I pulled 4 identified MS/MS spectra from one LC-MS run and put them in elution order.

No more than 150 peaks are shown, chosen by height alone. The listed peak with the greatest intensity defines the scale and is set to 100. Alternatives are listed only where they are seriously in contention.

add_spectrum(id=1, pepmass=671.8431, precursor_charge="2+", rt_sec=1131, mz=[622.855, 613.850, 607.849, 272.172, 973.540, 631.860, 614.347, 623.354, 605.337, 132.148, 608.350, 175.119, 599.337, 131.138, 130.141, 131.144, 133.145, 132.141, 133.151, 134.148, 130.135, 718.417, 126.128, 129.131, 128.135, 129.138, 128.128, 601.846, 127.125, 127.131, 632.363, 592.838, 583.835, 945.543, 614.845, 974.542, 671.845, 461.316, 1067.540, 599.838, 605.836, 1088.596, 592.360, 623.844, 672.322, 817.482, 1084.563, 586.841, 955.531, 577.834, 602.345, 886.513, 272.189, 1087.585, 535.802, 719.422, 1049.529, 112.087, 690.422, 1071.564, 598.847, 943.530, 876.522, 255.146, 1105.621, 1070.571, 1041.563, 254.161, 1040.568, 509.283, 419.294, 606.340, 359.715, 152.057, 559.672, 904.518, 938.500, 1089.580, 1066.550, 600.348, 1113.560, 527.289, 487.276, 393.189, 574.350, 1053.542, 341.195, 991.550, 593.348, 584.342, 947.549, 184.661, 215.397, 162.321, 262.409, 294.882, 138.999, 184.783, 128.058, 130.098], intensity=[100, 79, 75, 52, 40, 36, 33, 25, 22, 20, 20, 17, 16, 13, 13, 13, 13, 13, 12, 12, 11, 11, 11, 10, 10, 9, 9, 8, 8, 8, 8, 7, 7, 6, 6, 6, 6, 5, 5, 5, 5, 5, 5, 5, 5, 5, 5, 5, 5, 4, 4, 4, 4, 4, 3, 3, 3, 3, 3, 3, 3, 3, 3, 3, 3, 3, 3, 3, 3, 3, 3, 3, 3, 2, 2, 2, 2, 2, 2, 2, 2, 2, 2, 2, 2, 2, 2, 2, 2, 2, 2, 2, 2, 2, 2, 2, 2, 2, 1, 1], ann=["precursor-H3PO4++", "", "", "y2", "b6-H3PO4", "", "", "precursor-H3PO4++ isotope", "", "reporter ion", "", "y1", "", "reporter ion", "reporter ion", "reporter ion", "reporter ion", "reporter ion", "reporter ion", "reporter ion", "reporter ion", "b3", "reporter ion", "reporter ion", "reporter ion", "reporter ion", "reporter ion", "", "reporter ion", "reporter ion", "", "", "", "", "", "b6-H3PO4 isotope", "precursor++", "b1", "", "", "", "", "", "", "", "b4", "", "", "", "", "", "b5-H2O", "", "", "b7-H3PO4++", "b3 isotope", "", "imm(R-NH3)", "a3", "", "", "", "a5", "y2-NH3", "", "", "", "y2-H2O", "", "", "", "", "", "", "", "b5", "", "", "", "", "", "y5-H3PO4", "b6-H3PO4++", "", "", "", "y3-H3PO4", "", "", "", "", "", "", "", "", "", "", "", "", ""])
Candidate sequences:
1. (tmtpro)-RQEVSS(ph)PR (99%)

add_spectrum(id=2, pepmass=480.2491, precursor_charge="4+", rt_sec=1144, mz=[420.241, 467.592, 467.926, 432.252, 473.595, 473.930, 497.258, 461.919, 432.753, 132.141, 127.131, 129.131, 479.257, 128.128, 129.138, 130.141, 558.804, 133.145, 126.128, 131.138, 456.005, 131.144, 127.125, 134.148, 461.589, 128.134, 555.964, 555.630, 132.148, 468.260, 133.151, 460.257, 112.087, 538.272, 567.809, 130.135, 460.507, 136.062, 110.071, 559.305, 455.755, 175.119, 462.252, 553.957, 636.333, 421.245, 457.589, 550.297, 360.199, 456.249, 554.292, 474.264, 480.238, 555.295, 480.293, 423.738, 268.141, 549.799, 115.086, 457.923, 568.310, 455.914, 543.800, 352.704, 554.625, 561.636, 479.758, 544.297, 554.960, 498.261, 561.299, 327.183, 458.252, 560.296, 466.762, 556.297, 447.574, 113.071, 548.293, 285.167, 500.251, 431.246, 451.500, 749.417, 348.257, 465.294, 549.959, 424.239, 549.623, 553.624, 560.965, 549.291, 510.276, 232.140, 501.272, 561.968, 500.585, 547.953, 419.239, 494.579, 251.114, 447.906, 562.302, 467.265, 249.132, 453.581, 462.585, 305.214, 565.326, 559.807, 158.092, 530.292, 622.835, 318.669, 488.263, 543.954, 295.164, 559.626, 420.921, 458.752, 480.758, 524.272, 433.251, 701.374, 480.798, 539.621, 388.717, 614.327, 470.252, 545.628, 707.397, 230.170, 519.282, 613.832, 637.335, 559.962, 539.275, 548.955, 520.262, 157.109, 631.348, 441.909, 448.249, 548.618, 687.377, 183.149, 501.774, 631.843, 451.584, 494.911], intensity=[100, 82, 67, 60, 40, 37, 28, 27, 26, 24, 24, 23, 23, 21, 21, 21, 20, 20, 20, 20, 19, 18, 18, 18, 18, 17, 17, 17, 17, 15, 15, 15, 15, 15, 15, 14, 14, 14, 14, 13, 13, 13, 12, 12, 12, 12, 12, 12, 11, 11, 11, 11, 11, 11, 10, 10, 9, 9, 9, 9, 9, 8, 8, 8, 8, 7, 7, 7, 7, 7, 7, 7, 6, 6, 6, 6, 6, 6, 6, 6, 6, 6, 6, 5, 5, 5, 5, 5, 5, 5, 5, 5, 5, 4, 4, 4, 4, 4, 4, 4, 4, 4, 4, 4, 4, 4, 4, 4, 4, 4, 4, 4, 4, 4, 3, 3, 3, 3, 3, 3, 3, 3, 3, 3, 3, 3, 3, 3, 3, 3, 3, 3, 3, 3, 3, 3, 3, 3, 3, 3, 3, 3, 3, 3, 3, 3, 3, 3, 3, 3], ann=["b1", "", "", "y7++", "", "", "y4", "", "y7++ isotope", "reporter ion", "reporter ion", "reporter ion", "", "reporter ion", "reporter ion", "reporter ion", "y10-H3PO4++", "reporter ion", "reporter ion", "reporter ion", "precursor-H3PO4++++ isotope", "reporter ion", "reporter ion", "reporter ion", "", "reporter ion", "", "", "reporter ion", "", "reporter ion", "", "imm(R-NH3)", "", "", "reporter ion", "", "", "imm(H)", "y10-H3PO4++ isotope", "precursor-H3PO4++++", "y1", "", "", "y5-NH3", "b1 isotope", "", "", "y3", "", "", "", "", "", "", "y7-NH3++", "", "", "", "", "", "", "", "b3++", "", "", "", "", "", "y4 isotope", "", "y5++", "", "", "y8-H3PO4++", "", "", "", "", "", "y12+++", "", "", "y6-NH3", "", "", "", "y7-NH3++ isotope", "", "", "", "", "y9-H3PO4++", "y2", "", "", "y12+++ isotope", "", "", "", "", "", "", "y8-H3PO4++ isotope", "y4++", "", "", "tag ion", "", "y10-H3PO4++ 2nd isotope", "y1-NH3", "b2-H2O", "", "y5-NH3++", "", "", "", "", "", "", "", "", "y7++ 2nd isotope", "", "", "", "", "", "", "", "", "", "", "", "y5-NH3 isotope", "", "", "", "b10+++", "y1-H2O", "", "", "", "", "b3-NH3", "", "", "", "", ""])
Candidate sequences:
1. (tmtpro)-DQRPSS(ph)PIRHQGR (95%)

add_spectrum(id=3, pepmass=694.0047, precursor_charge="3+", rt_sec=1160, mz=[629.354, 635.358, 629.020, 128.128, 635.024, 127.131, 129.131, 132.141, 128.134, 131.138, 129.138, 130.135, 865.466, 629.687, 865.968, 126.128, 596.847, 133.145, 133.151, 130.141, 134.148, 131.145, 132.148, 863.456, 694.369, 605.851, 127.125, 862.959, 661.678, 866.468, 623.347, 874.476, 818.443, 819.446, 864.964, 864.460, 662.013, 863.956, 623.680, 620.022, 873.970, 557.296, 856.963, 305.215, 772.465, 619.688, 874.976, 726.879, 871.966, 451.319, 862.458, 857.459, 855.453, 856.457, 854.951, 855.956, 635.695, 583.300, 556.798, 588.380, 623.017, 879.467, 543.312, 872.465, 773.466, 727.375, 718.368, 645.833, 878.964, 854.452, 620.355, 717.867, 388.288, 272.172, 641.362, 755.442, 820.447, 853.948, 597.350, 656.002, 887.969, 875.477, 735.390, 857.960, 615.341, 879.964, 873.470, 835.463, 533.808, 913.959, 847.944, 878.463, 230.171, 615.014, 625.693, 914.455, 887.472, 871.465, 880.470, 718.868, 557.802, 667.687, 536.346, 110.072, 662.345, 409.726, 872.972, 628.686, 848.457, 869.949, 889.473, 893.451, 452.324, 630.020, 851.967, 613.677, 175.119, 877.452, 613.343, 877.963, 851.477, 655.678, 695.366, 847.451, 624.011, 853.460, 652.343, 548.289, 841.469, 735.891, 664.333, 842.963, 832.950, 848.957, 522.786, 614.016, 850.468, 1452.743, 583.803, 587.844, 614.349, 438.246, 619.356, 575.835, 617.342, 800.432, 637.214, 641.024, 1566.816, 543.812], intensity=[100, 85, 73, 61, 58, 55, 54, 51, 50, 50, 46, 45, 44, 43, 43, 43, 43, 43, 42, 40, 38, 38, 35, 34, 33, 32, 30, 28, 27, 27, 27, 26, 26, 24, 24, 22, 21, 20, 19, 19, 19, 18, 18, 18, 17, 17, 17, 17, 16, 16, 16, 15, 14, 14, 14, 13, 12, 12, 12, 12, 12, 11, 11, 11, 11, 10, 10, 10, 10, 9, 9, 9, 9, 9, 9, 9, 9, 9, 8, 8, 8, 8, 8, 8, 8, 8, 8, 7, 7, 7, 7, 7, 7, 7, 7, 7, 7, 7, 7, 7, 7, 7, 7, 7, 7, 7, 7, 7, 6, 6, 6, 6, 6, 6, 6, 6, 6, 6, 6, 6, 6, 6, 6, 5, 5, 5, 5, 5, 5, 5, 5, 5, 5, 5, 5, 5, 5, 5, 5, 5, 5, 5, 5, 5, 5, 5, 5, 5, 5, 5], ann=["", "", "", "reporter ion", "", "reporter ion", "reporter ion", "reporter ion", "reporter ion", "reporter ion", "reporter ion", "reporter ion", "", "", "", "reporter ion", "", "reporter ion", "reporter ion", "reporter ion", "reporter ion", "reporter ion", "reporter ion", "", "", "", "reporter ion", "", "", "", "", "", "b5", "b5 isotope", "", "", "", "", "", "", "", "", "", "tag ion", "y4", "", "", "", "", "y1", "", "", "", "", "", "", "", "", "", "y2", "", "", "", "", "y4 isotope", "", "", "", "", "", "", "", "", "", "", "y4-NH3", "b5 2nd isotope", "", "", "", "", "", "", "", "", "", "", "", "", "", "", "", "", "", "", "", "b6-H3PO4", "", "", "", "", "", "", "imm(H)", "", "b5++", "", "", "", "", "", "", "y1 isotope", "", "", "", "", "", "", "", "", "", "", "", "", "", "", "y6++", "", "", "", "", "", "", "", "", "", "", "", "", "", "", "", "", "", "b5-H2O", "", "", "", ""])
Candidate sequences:
1. (tmtpro)-GQRGDS(ph)RS(ph)PSHK(tmtpro) (90%)

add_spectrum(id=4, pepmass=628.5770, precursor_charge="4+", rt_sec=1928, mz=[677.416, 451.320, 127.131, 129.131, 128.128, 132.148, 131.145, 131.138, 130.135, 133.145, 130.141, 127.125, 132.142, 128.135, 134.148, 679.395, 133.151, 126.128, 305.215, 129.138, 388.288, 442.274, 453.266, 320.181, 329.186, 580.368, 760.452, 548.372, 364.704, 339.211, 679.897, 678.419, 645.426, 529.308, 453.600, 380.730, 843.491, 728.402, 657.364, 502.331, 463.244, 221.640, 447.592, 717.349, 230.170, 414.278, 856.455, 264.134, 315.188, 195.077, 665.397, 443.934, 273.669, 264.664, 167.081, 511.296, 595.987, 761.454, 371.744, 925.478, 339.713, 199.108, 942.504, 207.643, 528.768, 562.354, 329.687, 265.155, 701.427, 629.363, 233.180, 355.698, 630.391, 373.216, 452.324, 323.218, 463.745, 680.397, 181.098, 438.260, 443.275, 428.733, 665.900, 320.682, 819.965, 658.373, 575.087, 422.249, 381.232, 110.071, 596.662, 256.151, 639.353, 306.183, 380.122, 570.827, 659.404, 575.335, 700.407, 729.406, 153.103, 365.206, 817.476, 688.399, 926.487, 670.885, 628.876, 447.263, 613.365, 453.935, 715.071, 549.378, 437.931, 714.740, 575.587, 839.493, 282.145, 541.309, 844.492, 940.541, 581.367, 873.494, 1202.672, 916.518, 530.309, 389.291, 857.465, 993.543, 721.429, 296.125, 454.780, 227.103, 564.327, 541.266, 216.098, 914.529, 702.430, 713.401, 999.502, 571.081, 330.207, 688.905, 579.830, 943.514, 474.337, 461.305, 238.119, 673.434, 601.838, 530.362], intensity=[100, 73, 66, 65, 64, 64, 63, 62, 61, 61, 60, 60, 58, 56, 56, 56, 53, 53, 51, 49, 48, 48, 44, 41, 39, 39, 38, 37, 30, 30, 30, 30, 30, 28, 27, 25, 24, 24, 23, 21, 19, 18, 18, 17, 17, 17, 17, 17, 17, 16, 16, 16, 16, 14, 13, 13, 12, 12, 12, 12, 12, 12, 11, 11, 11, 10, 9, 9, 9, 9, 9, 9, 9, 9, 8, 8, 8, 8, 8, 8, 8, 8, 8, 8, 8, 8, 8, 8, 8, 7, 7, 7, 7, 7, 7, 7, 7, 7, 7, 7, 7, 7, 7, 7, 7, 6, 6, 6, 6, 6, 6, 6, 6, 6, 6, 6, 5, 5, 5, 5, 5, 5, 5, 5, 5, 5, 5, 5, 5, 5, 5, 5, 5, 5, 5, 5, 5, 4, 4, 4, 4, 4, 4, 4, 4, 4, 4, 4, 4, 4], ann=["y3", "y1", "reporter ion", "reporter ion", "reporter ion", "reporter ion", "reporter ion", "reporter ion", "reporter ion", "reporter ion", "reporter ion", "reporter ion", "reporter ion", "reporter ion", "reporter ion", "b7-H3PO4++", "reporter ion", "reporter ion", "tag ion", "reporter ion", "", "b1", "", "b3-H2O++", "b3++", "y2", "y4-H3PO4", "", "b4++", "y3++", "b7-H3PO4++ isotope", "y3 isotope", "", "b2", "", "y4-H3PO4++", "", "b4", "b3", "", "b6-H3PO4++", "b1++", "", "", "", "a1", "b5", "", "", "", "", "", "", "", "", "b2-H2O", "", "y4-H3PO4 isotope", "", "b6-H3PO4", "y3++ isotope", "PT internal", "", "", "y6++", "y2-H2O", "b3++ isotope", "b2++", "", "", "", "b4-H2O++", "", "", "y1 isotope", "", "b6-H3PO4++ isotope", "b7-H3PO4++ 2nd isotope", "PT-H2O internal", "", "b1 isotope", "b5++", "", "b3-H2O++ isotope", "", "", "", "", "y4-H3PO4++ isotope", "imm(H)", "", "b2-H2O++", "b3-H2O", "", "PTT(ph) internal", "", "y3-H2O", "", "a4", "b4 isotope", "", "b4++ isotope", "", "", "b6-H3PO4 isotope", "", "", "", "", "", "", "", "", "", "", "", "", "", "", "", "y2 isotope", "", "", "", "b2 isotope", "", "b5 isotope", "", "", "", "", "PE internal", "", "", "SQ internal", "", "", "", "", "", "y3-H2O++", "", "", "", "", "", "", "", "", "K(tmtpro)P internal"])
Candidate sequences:
1. (tmtpro)-HSQAQS(ph)K(tmtpro)PTT(ph)PEK(tmtpro) (98%)

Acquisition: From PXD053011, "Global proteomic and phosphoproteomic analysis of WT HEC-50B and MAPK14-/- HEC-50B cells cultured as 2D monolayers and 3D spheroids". Species of origin: Homo sapiens. Experimental condition: strain: HEC-50B; material: cells; time: 12 days culture; extract: phosphopeptides (Fe-NTA enrichment); mixed conditions: wild type and MAPK14 knockout, 2D monolayer and 3D spheroid; fraction: 4. Protein digestion was performed with trypsin. Setup: Orbitrap Exploris 480, HCD.